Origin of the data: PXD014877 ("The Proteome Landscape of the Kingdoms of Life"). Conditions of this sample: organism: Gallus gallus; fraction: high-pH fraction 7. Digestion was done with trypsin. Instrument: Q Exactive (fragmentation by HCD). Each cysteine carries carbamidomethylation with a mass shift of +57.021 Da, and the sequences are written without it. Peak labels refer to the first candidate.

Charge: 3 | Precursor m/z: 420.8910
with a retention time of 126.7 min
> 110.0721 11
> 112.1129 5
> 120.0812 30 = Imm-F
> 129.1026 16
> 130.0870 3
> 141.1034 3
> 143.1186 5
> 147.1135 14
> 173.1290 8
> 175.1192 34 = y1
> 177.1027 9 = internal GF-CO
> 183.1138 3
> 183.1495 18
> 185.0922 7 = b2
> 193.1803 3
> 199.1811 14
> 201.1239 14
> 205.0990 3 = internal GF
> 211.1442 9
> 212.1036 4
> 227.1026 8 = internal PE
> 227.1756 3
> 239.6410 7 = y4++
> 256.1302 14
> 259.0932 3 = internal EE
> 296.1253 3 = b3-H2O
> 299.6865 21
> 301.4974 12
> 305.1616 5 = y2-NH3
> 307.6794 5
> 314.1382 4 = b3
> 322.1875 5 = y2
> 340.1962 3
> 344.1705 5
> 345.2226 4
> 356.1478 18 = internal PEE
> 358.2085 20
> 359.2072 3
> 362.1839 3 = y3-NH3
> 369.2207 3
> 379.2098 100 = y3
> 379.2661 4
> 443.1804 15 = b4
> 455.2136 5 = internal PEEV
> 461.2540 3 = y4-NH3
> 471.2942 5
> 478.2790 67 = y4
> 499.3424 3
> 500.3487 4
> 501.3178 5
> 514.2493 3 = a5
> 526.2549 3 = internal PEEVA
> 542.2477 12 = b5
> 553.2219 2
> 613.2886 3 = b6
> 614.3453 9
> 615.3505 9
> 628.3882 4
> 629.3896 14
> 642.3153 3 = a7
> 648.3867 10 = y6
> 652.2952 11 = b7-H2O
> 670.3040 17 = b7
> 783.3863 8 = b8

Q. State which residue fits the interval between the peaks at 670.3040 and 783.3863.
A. Difference 113.0823, in line with leucine or isoleucine (L/I) (residue mass 113.0841).

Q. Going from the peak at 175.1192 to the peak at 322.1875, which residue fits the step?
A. A difference of 147.0683 is observed; it matches phenylalanine (F), residue mass 147.0684.

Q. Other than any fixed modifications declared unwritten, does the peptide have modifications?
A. No, none to report.

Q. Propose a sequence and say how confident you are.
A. SPEEVAGLVGFR
Match probability: 99%

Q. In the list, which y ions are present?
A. y1, y2, y3, y4 and y6.

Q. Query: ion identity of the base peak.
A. Peak at m/z 379.2098, assigned y3: the last 3 residues (GFR), charge 1+.

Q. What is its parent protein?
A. Protein FMC1 homolog (FMC1, A0A8V0YFL9, Gallus gallus), residues 227 to 238.